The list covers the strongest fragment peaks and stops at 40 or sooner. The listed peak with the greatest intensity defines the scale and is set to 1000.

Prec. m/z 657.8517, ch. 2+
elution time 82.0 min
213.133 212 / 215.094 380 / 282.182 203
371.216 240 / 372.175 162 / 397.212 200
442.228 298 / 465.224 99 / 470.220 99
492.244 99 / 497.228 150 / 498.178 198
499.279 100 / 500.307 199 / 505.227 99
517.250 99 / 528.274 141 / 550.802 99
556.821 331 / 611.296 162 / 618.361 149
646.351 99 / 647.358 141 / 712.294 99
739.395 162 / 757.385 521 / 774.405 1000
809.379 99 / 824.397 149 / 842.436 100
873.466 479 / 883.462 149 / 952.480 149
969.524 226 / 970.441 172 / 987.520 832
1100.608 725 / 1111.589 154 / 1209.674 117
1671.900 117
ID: DVLNVQEQELK - very high, 99%
Mods: none | Calculated monoisotopic mass: 1313.6827 Da | Error: +4.7 ppm | Matched intensity: 48% | Backbone bonds with an ion: 5 of 10 | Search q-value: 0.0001 | Measured neutral mass: 1313.689 Da | Order not shown by the fragments: D1-V2, E7-K11
Annotation:
646.351	y5
774.405	y6
873.466	y7
987.520	y8
1100.608	y9
550.802	y9^2
442.228	b4
499.279	y4-18
757.385	y6-17
969.524	y8-18

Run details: Species sampled: Xenopus laevis. Conditions of this sample: material: chromatin immunoprecipitate from sperm nuclei replicated in egg extract; extract: formaldehyde cross-linked chromatin immunoprecipitation, in-gel tryptic digest. Digested with trypsin. Which instrument? TripleTOF 4600.